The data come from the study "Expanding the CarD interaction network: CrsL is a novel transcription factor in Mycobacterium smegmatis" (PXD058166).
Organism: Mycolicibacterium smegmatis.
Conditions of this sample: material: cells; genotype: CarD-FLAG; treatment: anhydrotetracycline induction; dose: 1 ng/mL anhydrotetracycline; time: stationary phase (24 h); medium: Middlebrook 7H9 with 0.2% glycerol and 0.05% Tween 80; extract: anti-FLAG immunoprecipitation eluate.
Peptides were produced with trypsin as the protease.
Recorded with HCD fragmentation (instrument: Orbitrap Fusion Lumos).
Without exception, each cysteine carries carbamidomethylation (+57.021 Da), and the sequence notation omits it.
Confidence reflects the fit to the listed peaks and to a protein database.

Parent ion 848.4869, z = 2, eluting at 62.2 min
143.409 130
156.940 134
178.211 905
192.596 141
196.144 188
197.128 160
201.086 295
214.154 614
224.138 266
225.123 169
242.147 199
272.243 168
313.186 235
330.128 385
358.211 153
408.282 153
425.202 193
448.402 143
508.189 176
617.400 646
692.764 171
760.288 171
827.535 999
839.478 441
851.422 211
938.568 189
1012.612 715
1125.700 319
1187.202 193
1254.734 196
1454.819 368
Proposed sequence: QIAEELGQPLPLFIK
Match probability: 99%
Formula: C80H130N18O22 | Theoretical neutral mass: 1694.9607 Da | Matched intensity: 70% | Bond coverage: 7 of 14 | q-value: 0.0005 | From protein: Galactofuranosyltransferase GlfT2 (glfT2, A0R628) | Position in protein: 367-381 | Precursor neutral mass: 1694.959 Da | Order not shown by the fragments: Q1-I2, G7-Q8, P9-L10, P11-K15
Annotated peaks: 201.09: internal AE, 214.15: a2, 224.14: b2-H2O, 225.12: b2-NH3, 242.15: b2, 313.19: b3, 330.13: internal AEE, 358.21: internal PLF, 425.20: b4-NH3, 617.40: y5, 827.54: y7, 839.48: prec-H2O(2+), 851.42: b8-H2O, 938.57: y8-NH3, 1012.61: y9, 1125.70: y10, 1254.73: y11, 1454.82: y13